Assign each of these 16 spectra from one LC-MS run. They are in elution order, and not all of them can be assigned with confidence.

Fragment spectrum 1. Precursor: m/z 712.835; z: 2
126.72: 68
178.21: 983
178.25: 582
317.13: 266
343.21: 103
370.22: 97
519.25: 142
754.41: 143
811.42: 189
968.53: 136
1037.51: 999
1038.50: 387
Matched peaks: y3 +APR 343.21, y9 811.42, y11 +PE 1037.51, y11++ 519.25, b3 +GMQ 317.13
Match: GMQAPEGPAGADAPR (high)
PTMs: none
Bond coverage: 4 of 14
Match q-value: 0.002
Measured neutral mass: 1423.655 Da

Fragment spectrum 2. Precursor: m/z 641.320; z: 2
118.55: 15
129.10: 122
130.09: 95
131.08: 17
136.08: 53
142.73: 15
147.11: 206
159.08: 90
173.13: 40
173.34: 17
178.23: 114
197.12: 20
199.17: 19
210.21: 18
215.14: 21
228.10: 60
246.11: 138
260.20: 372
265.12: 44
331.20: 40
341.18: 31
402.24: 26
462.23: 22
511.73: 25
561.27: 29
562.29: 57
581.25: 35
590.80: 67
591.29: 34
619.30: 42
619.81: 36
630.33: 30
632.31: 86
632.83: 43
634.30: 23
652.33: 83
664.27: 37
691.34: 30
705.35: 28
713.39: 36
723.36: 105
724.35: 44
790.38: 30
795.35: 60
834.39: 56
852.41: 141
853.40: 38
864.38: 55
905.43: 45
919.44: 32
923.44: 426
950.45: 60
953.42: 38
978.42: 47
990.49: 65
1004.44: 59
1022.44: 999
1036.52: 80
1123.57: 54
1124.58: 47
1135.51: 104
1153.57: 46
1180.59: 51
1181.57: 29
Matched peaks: y1 +K 147.11, y2 +L 260.20, y6 652.33, y7 +A 723.36, y8 +E 852.41, y9 +A 923.44, y9++ 462.23, y10 +I 1036.52, y11 +S 1123.57, y11++ 562.29, y12 +G 1180.59, y12++ 590.80, b2 +TG 159.08, b3 +S 246.11, b11 1022.44, b12 +L 1135.51, y1-H2O 129.10, y1-NH3 130.09, y7-H2O 705.35, y8-H2O 834.39, y9-H2O 905.43, b3-H2O 228.10, b4-H2O 341.18, b11-H2O 1004.44, a2 131.08, parent-H2O++ 632.31
Match: TGSIAEAPTGDLK with a sodium ion in place of a proton (+21.982 Da) (unlocalised) (high)
Measured neutral mass: 1280.625 Da

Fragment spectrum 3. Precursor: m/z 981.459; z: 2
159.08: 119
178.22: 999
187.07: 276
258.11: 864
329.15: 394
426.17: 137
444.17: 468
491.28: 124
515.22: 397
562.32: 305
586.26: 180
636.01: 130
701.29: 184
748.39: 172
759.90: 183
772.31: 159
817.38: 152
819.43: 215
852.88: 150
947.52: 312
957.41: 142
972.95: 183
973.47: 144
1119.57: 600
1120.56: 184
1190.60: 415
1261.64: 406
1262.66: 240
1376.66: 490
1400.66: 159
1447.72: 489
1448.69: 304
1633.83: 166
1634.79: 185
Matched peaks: y13 1120.56, y16 +QQA 1447.72, b2 +AD 187.07, b3 +A 258.11, b5 +DA 444.17, b6 +A 515.22, b5-H2O 426.17, a2 159.08, parent-NH3++ 972.95, int. ADAA 329.15
Match: ADADAAQQAASEAAAVAASTTA (low)
Measured neutral mass: 1960.903 Da

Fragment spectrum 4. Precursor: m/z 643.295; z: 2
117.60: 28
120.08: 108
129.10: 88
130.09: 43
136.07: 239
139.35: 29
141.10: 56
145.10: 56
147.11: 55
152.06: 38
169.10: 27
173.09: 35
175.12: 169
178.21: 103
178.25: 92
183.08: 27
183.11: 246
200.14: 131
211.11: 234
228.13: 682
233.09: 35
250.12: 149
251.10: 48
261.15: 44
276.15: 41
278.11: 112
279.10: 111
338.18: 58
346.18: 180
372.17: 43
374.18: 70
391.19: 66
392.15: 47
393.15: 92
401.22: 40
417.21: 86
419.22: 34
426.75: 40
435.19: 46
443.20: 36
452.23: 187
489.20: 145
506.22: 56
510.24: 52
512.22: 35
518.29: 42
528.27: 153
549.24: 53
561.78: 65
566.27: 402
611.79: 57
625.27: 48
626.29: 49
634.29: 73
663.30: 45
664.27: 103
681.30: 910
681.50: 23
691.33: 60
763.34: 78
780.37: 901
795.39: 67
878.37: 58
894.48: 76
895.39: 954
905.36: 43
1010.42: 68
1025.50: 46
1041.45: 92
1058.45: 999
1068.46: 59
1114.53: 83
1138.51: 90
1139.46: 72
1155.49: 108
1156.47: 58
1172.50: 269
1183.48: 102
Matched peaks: y1 +R 175.12, y2 +Y 338.18, y3 +N 452.23, y4 +N 566.27, y5 +N[Deamidated] 681.30, y6 +V 780.37, y7 +D 895.39, y8 +Y 1058.45, y9 +N 1172.50, b2 +LN 228.13, b3 +Y 391.19, b4 +D 506.22, y3-NH3 435.19, y4-NH3 549.24, y5-NH3 664.27, y6-NH3 763.34, y7-NH3 878.37, y9-NH3 1155.49, b2-NH3 211.11, b3-NH3 374.18, b4-NH3 489.20, a2 200.14, parent-H2O++ 634.29, int. NY-CO 250.12, int. YD-CO 251.10, int. NY 278.11, int. YD 279.10, int. NNY 392.15, Imm-Y 136.07
Match: LNYDVN[Deamidated]NNYR (very high)
PTMs: deamidation on N6
Bond coverage: 9 of 9
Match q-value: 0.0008
Measured neutral mass: 1284.575 Da

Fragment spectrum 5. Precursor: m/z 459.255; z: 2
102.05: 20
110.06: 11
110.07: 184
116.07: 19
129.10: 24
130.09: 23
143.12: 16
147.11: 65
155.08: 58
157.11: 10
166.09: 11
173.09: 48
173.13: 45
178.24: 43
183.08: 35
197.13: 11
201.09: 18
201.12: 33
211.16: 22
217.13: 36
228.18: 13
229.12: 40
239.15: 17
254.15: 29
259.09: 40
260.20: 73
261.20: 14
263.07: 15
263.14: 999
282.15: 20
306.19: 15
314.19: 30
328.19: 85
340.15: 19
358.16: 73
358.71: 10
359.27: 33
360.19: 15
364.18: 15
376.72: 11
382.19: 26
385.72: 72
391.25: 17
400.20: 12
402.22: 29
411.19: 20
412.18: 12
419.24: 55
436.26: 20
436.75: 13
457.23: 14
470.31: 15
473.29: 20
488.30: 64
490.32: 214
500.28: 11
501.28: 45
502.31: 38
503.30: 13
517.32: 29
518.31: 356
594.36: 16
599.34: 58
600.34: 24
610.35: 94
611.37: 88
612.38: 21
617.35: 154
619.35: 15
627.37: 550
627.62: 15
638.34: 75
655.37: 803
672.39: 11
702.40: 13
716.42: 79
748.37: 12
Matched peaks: y1 +K 147.11, y2 +L 260.20, y3 +V 359.27, y4 +E 488.30, y5 +E 617.35, y6 +V 716.42, y6++ 358.71, b2 +EA 201.09, y1-H2O 129.10, y1-NH3 130.09, y5-H2O 599.34, y7-NH3++ 385.72, b2-H2O 183.08, b3-H2O 282.15, b4-H2O 411.19, a1 102.05, a2 173.09
Match: EAVEEVLK picked at isotope +1 (high)
PTMs: none
Bond coverage: 6 of 7
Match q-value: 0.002
Measured neutral mass: 916.495 Da (M+1 peak)

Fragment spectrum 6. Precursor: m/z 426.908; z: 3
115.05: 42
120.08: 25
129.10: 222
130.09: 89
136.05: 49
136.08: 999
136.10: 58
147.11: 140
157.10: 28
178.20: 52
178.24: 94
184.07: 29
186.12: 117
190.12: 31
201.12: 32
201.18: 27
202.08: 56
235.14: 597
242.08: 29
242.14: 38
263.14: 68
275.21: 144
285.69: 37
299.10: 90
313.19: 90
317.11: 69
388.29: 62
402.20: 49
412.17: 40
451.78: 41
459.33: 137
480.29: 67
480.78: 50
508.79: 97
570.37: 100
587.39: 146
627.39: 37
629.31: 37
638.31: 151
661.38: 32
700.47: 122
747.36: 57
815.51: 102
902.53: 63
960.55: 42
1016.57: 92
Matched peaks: y1 +K 147.11, y2 +K 275.21, y3 +L 388.29, y4 +A 459.33, y5 +Q 587.39, y6 +L 700.47, y7 +D 815.51, y8 +S 902.53, y10 +GG 1016.57, y10++ 508.79, b2 +YV 263.14, y1-H2O 129.10, y1-NH3 130.09, y5-NH3 570.37, y5-NH3++ 285.69, a2 235.14, int. GG 115.05, int. VG 157.10, int. GGS 202.08, Imm-Y 136.08
Match: YVGGSDLQALKK (very high)
PTMs: none
Bond coverage: 9 of 11
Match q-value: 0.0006
Measured neutral mass: 1277.702 Da

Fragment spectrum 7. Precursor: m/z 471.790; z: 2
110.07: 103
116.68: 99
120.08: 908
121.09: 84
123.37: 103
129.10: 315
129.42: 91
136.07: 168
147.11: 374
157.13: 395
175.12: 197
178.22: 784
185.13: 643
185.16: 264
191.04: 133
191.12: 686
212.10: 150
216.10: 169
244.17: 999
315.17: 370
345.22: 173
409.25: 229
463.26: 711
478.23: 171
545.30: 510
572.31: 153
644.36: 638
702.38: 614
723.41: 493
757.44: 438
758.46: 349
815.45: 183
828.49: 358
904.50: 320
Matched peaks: y1 +K 147.11, y2 +P 244.17, y5 +AET 545.30, y6 +V 644.36, y7 +L 757.44, y8 +A 828.49, b2 +IA 185.13, y1-H2O 129.10, a2 157.13
Match: IALVAETPK picked at isotope +1 (very high)
PTMs: none
Bond coverage: 6 of 8
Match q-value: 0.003
Measured neutral mass: 941.565 Da (M+1 peak)

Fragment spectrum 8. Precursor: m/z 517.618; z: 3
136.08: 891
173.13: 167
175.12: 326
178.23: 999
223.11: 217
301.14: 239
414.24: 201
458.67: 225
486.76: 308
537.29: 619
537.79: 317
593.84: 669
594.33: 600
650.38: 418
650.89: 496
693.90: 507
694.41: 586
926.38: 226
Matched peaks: y1 +R 175.12, y8++ 486.76, y9++ +T 537.29, y10++ +L 593.84, y11++ +I 650.38, y12++ +S 693.90, a2 223.11, Imm-Y 136.08, y12++ iso1 694.41
Match: YSILTVQTTDRPR picked at isotope +1 (very high)
PTMs: none
Bond coverage: 6 of 12
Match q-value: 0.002
Measured neutral mass: 1549.832 Da (M+1 peak)

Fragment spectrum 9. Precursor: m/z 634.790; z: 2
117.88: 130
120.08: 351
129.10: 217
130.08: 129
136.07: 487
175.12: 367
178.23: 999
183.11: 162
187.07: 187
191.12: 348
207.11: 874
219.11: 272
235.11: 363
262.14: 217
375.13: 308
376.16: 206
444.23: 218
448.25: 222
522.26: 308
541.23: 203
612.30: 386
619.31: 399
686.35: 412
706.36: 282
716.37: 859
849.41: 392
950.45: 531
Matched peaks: y2 +DK 262.14, y4 +PY 522.26, y5 +P 619.31, y6 +P 716.37, b2 +SF 235.11, y1-H2O 129.10, y1-NH3 130.08, a2 207.11, int. EG 187.07, Imm-F 120.08, Imm-Y 136.07
Match: SFEGMPPPYDK picked at isotope +1 (very high)
PTMs: none
Bond coverage: 5 of 10
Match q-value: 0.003
Measured neutral mass: 1267.565 Da (M+1 peak)

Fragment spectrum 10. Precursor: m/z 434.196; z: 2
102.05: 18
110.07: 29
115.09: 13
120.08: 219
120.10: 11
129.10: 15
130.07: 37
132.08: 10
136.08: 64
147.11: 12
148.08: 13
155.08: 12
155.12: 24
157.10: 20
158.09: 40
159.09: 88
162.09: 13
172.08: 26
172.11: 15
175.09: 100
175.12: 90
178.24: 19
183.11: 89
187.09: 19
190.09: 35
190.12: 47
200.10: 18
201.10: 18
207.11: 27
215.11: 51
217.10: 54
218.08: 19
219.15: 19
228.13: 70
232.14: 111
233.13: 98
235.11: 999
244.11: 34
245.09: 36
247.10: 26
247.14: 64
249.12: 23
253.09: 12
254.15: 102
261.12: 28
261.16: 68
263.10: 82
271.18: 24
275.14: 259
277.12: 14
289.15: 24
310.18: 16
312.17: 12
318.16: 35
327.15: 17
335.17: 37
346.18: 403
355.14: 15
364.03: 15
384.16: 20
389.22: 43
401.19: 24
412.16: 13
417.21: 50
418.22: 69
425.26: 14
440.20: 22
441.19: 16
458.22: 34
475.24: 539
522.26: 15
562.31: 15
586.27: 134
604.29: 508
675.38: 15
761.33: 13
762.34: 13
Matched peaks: y1 +R 175.12, y2 +G 232.14, y3 +W 418.22, y4 +G 475.24, y5 +E 604.29, b2 +DF 263.10, y1-NH3 158.09, y2-NH3 215.11, y3-NH3 401.19, y4-NH3 458.22, y5-H2O 586.27, b2-H2O 245.09, a2 235.11, int. GW 244.11, int. FE-CO 249.12, int. FE 277.12, Imm-E 102.05, Imm-F 120.08, Imm-W 159.09
Match: DFEGWGR picked at isotope +1 (very high)
PTMs: none
Bond coverage: 5 of 6
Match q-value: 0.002
Measured neutral mass: 866.377 Da (M+1 peak)

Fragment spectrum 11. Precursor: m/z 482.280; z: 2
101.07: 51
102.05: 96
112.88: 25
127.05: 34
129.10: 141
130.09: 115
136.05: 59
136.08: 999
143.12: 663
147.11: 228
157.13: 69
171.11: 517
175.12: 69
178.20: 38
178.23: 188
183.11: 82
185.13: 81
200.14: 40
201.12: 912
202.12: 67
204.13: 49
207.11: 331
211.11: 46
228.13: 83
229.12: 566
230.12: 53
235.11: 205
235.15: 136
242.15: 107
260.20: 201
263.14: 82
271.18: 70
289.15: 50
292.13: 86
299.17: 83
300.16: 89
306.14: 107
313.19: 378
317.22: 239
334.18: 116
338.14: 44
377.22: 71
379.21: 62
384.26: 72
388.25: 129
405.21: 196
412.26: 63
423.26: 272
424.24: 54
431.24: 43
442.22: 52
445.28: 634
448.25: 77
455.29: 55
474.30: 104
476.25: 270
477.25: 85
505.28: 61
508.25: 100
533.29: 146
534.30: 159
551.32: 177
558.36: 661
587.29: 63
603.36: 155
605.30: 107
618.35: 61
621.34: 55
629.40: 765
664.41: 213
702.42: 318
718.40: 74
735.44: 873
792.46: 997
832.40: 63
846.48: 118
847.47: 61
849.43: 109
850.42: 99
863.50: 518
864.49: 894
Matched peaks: y1 +K 147.11, y2 +I 260.20, y3 +Y 423.26, y4 +Q 551.32, y5 +L 664.41, y6 +A 735.44, y7 +E 864.49, b2 +VE 229.12, b3 +A 300.16, y1-H2O 129.10, y1-NH3 130.09, y4-NH3 534.30, y7-H2O 846.48, y7-NH3 847.47, b2-H2O 211.11, a2 201.12, int. ALQ 313.19, int. LQY 405.21, int. ALQY 476.25, Imm-Q 101.07, Imm-E 102.05, Imm-Y 136.08
Match: VEALQYIK (very high)
PTMs: none
Bond coverage: 7 of 7
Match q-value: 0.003
Measured neutral mass: 962.545 Da

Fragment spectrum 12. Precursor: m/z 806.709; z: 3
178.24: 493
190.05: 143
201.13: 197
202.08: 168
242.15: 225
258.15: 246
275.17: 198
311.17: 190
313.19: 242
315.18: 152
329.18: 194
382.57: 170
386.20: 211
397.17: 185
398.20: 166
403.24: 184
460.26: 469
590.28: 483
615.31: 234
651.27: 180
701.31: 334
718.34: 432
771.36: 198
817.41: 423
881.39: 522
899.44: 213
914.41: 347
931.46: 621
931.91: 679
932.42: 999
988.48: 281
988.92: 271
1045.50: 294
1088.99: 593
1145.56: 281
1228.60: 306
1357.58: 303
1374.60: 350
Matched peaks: y2 +QK 275.17, y5 +GEE 590.28, y6 +Q 718.34, y16++ 881.39, y17++ +T 931.91, y20++ +SNL 1088.99, b3 +AGI 242.15, b4 +S 329.18, b14 1374.60, y2-NH3 258.15, y3-H2O 386.20, y6-NH3 701.31, b4-H2O 311.17, b14-NH3 1357.58
Match: AGISNLTGYEDSGSVNIQGEEQK, carrying a sodium ion in place of a proton (+21.982 Da) at an undetermined site (low)
Measured neutral mass: 2417.105 Da

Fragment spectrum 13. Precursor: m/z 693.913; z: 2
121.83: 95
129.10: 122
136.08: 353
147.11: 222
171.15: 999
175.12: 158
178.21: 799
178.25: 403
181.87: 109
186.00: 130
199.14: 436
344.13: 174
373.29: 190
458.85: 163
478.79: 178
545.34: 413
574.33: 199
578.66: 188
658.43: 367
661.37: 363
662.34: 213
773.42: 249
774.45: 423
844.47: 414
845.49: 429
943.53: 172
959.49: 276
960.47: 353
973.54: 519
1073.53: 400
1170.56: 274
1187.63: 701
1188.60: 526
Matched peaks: y1 +R 175.12, y6 574.33, y7 +S 661.37, y8 +L 774.45, y9 +A 845.49, y10 +Q 973.54, b2 +VV 199.14, a2 171.15
Match: VVTIQALSGTGALR picked at isotope +1 (very high)
PTMs: none
Bond coverage: 7 of 13
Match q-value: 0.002
Measured neutral mass: 1385.811 Da (M+1 peak)

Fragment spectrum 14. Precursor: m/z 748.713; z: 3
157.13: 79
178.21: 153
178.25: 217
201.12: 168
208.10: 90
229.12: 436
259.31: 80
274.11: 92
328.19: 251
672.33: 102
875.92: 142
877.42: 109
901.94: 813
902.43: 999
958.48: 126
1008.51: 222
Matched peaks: y16++ 901.94, y17++ +I 958.48, b2 +VE 229.12, b3 +V 328.19, a2 201.12, y16++ iso1 902.43
Match: VEVIPVMSRPTEAADEWTGR picked at isotope +1 (low)
Measured neutral mass: 2243.117 Da (M+1 peak)

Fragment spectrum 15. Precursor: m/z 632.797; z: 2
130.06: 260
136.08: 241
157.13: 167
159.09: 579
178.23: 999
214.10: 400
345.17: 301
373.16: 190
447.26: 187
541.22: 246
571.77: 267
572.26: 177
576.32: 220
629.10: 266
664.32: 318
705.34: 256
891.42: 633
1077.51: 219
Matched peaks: y4 447.26, y6 +EE 705.34, y7 +W 891.42, y8 +W 1077.51, b2 +WW 373.16, a2 345.17, Imm-W 159.09
Match: WWWEEATQK picked at isotope +1 (very high)
PTMs: none
Bond coverage: 4 of 8
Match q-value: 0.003
Measured neutral mass: 1263.579 Da (M+1 peak)

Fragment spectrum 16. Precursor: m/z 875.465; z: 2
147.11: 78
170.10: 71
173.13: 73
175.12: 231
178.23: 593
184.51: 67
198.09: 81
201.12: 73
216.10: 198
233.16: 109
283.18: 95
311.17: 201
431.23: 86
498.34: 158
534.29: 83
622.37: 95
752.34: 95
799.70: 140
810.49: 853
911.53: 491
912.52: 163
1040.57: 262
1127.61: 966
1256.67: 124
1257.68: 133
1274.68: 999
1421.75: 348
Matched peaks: y1 +R 175.12, y4 +PLI 498.34, y7 +PTN 810.49, y8 +T 911.53, y9 +E 1040.57, y10 +S 1127.61, y11 +F 1274.68, y12 +F 1421.75, b3 +GAS 216.10, y11-H2O 1256.67, b3-H2O 198.09, b4-H2O 311.17, int. SL-CO 173.13, int. SL 201.12, y11-H2O iso1 1257.68
Match: GASLFFSETPTNPLIR (very high)
PTMs: none
Bond coverage: 9 of 15
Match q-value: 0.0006
Measured neutral mass: 1748.915 Da

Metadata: The sample was obtained from Pyropia haitanensis. Conditions of this sample: material: thalli; treatment: hydrated (control). Protease: trypsin. These are HCD spectra acquired on Orbitrap Fusion Lumos.